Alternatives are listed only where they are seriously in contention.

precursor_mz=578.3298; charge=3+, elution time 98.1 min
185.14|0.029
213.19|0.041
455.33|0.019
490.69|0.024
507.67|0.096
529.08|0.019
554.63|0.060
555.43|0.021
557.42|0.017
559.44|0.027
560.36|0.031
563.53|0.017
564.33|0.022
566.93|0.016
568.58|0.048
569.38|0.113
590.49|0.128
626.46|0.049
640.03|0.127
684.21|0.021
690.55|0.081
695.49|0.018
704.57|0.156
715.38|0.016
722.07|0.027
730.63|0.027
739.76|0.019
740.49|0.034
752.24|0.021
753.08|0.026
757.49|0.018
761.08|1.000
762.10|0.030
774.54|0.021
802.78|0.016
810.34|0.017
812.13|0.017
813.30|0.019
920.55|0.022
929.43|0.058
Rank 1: LVLEVAQH(cam)LGENVVR
Conf.: 60%
Other candidates: LVLEVAQHLGE(cam)NVVR (10%)
The fragments leave the site open.
Peak assignments (top candidate):
185.14|0.029 [a2]
213.19|0.041 [b2]
455.33|0.019 [unknown]
490.69|0.024 [y8 2+]
507.67|0.096 [y13 3+]
529.08|0.019 [unknown]
554.63|0.060 [unknown]
555.43|0.021 [unknown]
557.42|0.017 [unknown]
559.44|0.027 [b10 2+]
560.36|0.031 [unknown]
563.53|0.017 [unknown]
564.33|0.022 [unknown]
566.93|0.016 [unknown]
568.58|0.048 [unknown]
569.38|0.113 [unknown]
590.49|0.128 [y10 2+]
626.46|0.049 [unknown]
640.03|0.127 [y11 2+]
684.21|0.021 [unknown]
690.55|0.081 [unknown]
695.49|0.018 [unknown]
704.57|0.156 [y12 2+]
715.38|0.016 [unknown]
722.07|0.027 [unknown]
730.63|0.027 [b13 2+]
739.76|0.019 [unknown]
740.49|0.034 [unknown]
752.24|0.021 [unknown]
753.08|0.026 [unknown]
757.49|0.018 [unknown]
761.08|1.000 [y13 2+]
762.10|0.030 [unknown]
774.54|0.021 [unknown]
802.78|0.016 [unknown]
810.34|0.017 [unknown]
812.13|0.017 [unknown]
813.30|0.019 [unknown]
920.55|0.022 [unknown]
929.43|0.058 [unknown]

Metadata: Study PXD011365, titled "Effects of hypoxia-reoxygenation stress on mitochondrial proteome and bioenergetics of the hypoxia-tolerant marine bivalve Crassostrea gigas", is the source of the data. Taxon: Magallana gigas. Sample details: material: gill mitochondria; extract: phosphoprotein-enriched mitochondrial proteins. Proteolysis: trypsin. The peptide ions were fragmented by CID. Fragment tolerance: 0.5 m/z.